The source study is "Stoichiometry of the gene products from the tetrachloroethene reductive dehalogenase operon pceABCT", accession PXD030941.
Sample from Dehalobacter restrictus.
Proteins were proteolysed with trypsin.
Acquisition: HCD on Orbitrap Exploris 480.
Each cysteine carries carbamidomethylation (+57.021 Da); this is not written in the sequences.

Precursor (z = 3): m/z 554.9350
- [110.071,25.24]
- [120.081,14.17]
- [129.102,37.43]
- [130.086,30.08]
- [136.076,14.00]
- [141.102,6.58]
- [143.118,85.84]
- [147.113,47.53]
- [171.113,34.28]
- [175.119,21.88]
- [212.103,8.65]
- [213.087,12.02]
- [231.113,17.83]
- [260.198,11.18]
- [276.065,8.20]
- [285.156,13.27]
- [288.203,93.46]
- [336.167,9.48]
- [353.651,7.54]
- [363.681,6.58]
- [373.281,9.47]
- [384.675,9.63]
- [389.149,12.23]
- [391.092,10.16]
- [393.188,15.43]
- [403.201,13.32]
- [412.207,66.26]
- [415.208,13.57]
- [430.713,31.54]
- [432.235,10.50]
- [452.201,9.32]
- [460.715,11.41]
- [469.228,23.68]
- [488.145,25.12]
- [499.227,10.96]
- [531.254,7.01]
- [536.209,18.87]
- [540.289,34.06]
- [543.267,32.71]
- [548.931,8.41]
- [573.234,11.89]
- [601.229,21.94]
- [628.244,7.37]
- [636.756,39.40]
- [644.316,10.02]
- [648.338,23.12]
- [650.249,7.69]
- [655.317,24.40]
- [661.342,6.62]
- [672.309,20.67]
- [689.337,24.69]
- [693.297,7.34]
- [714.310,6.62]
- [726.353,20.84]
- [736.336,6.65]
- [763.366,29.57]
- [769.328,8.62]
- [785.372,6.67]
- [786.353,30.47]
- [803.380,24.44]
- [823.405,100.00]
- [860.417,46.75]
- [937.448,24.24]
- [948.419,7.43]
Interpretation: QFRQENPDCDLIK
Confidence: 99%
Cleavages seen: 8 of 12
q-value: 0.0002
Organism: Dehalobacter restrictus
Order taken from the database: Q1-R3, Q4-E5, C9-D10
Labelled peaks:
mz,ion
120.081,immonium F
129.102,y1-H2O
130.086,y1-NH3
147.113,y1
260.198,y2
336.167,b5-H2O^2+
373.281,y3
389.149,int. CDL
391.092,int. DCD
393.188,b6-H2O^2+
415.208,b3-NH3
430.713,y7^2+
432.235,b3
488.145,int. PDCD
499.227,b8-H2O^2+
543.267,b4-NH3
548.931,precursor-H2O^3+
601.229,int. PDCDL
636.756,b10-H2O^2+
648.338,y5
661.342,a5
672.309,b5-NH3
689.337,b5
693.297,b11-H2O^2+
714.310,int. PDCDLI
763.366,y6
785.372,b6-H2O
786.353,b6-NH3
803.380,b6
860.417,y7